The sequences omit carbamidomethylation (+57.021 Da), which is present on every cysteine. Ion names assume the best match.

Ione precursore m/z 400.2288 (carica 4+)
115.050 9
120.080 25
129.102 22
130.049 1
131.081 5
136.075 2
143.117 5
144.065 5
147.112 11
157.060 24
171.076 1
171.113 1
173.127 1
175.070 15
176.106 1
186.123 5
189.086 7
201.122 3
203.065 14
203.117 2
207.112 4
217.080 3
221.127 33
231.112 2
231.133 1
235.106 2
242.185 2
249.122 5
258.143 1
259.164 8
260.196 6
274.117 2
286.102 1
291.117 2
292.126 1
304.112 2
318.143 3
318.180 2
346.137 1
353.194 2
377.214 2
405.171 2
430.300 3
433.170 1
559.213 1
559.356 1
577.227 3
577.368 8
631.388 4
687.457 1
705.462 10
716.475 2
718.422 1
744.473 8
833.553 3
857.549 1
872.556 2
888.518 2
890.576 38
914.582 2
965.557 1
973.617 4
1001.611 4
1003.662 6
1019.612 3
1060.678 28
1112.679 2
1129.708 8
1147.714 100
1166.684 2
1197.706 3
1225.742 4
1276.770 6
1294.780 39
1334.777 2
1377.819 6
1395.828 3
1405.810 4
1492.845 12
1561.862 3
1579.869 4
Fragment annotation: immonium F (120.08), y1-H2O (129.10), internal-GI-CO (143.12), y1 (147.11), internal-GI (171.11), a2 (175.07), internal-GK (186.12), internal-DT-CO (189.09), b2 (203.07), internal-FS-CO (207.11), internal-DT (217.08), internal-TF-CO (221.13), internal-TF-H2O (231.11), internal-FS (235.11), y2-H2O (242.19), internal-TF (249.12), internal-SGI (258.14), y2 (260.20), internal-FSG-H2O (274.12), b3-H2O (286.10), internal-FSG (292.13), b3 (304.11), internal-FGL (318.18), y4 (430.30), b4-H2O (433.17), b6-H2O (577.23), y5 (577.37), y6 (705.46), y7 (833.55), y8 (890.58), y9 (1003.66), y10 (1060.68), y11-H2O (1129.71), y11 (1147.71), y12-H2O (1276.77), y12 (1294.78), y13-H2O (1377.82), y13 (1395.83), y14-H2O (1492.85)
Best hit: SDTFSGIGKKFGLLK 0.99
Modified residues: none | Monoisotopic mass: 1596.8875 Da | Mass error: -0.9 ppm | Share of listed intensity explained: 77% | Bond coverage: 12 of 14 | Organism: Homo sapiens | Measured neutral mass: 1596.886 Da

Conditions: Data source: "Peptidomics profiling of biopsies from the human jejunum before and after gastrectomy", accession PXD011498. organism=Homo sapiens. Recorded for this sample: material: jejunum biopsy tissue; extract: peptides, guanidine HCl homogenate, acetonitrile precipitation, HLB solid phase extraction, reduced and alkylated. Undigested sample; no protease applied. MS instrument: Q Exactive.